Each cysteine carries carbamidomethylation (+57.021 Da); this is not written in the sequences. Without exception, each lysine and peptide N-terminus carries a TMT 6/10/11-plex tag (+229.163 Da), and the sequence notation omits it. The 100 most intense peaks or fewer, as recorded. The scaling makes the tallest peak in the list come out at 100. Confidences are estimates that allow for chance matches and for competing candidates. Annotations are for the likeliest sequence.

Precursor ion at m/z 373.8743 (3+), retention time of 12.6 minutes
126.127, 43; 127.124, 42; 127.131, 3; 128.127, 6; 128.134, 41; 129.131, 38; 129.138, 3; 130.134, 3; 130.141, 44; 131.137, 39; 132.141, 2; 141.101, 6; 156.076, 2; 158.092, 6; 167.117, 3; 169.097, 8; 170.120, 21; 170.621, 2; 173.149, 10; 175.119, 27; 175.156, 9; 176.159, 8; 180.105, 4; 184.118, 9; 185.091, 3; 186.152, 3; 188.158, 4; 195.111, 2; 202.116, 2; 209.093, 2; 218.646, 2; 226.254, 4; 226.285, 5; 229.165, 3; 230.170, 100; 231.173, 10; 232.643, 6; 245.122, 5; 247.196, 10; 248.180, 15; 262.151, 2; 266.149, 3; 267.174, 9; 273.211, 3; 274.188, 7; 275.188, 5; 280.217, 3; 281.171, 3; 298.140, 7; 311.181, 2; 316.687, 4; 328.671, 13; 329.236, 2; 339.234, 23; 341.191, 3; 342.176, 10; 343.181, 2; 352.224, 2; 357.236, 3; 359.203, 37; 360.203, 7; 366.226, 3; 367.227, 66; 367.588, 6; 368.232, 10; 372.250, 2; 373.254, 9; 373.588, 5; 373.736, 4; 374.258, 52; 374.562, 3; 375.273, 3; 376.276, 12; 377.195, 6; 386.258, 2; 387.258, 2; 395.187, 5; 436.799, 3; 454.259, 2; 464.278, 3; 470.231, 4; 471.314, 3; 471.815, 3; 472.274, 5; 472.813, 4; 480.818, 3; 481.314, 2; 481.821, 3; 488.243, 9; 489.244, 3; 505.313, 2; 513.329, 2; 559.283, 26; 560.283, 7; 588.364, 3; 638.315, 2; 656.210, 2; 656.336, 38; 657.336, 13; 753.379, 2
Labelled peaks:
175.119	y1
262.151	y2
359.203	y3
180.105	y3 2+
488.243	y4
559.283	y5
656.336	y6
328.671	y6 2+
753.379	y7
377.195	y7 2+
367.227	b1
184.118	b1 2+
464.278	b2
232.643	b2 2+
281.171	b3 2+
316.687	b4 2+
158.092	y1-NH3
245.122	y2-NH3
341.191	y3-H2O
342.176	y3-NH3
470.231	y4-H2O
638.315	y6-H2O
339.234	a1
141.101	PA-CO internal
167.117	PP-CO internal
169.097	PA internal
185.091	PS internal
195.111	PP internal
266.149	PPA internal
298.140	PAE internal
230.170	whole tag
126.127	reporter
127.124	reporter
127.131	reporter
128.127	reporter
128.134	reporter
129.131	reporter
129.138	reporter
130.134	reporter
130.141	reporter
131.137	reporter
132.141	reporter 13C
231.173	whole tag 13C
343.181	y3-NH3 13C
360.203	y3 13C
368.232	b1 13C
489.244	y4 13C
560.283	y5 13C
657.336	y6 13C
Rank 1: HPPAEPSR
Probability: 0.99
Theoretical neutral mass: 1118.6035 Da | Bond coverage: 7 of 7 | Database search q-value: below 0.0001

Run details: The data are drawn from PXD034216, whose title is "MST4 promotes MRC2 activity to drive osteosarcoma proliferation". The sample originates from Homo sapiens. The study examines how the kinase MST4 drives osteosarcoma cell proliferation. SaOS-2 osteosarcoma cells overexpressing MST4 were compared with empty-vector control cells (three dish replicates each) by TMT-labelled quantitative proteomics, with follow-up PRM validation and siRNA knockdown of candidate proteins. Experimental condition: strain: SaOS-2; material: osteosarcoma cells; tmt mix: MST4 overexpression and empty vector control, three replicates each. Digestion enzyme: trypsin. Instrument: Orbitrap Fusion, HCD.